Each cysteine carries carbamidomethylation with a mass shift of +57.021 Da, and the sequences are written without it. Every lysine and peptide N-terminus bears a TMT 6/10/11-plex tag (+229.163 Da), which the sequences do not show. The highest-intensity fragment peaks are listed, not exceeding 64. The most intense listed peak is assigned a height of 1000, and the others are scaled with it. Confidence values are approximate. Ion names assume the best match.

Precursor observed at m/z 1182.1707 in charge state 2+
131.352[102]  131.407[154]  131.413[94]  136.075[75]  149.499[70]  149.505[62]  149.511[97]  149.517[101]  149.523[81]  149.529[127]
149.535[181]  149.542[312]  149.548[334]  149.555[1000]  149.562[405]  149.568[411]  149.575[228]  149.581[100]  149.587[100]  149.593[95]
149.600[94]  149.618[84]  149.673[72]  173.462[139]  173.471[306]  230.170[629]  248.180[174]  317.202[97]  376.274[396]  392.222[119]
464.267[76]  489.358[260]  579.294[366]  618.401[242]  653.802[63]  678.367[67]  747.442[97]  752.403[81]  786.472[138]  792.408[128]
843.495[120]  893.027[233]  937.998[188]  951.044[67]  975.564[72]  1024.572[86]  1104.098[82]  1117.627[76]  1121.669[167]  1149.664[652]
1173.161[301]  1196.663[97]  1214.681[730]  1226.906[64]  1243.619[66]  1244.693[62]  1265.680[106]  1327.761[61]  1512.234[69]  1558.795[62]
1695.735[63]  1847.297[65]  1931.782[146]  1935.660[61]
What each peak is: 376.274 [y1] | 489.358 [y2] | 618.401 [y3] | 747.442 [y4] | 1117.627 [y8] | 1214.681 [y9] | 786.472 [y10++] | 843.495 [y11++] | 893.027 [y12++] | 317.202 [b1] | 464.267 [b2] | 579.294 [b3] | 678.367 [b4] | 792.408 [b5] | 1149.664 [b6] | 937.998 [b13++] | 1196.663 [y9-H2O] | 1121.669 [a6] | 1173.161 [p-H2O++] | 230.170 [intact tag]
Candidate: SFDVNKPGAEIEELK
Certainty: very strong, 99%
Next best: none
Modified residues: only the fixed ones
Formula: C98[13C]12H178N21[15N]3O32
Matched intensity: 44%
Backbone bonds with an ion: 11 of 14
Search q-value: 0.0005
From protein: Eukaryotic translation initiation factor 2 subunit gamma (CTHT_0054370, G0SBQ1)
Protein's organism: Chaetomium thermophilum
Neutral mass: 2362.327 Da
Order not fixed by the main ion series: G8-I11

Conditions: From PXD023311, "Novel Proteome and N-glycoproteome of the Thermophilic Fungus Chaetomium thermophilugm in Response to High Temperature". Species sampled: Thermochaetoides thermophila. Experimental condition: strain: CGMCC 3.17990; material: mycelium; medium: CCM medium; time: 3 days growth; temperature: 30, 50 and 55 °C mixed in one TMT set; fraction: 16. The enzyme used for digestion was trypsin. The instrument was Q Exactive Plus, and the fragmentation method was HCD.